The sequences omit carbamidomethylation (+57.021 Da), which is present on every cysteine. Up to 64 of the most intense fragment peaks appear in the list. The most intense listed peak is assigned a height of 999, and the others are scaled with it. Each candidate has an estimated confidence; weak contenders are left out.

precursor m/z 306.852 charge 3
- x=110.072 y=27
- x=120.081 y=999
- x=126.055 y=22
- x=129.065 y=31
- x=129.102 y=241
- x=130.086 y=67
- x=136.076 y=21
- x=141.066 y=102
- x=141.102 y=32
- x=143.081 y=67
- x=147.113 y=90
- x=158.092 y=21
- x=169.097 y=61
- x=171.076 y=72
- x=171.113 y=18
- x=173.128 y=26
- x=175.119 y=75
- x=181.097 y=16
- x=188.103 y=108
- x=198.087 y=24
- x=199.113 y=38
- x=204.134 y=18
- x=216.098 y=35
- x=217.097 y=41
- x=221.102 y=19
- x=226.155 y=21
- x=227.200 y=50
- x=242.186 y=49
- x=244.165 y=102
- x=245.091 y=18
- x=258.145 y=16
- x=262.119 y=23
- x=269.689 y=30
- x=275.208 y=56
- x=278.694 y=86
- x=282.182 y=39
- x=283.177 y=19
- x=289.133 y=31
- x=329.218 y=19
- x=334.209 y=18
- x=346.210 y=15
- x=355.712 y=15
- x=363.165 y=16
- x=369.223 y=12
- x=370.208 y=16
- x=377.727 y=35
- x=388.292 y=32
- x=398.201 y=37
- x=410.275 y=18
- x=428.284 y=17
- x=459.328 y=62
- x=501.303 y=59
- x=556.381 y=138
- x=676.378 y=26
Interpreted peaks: y1 147.113 | y2 275.208 | y3 388.292 | y4 459.328 | y5 556.381 | y5++ 278.694 | y6++ 329.218 | b2 262.119 | b3 363.165 | y1-H2O 129.102 | y1-NH3 130.086 | y7-NH3++ 377.727 | b2-NH3 245.091 | int. PA-CO 141.102 | int. PA 169.097 | int. NT-CO 188.103 | int. NT-H2O 198.087 | int. NT 216.098 | int. LK 242.186 | int. PAL 282.182 | int. PALK 410.275 | imm(F) 120.081
First choice: FNTPALKK [99%]
Precursor neutral mass: 917.534 Da
Stretches of unproven order: F1-N2

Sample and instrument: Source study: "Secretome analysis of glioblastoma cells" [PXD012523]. The sample was prepared from Homo sapiens. Recorded for this sample: strain: LN308 glioblastoma cell line; material: conditioned medium (secretome); medium: serum-free DMEM; extract: ethanol-precipitated proteins, tryptic digest. Proteins were digested with trypsin. Peptides were fragmented with HCD and the spectra were recorded on Q Exactive.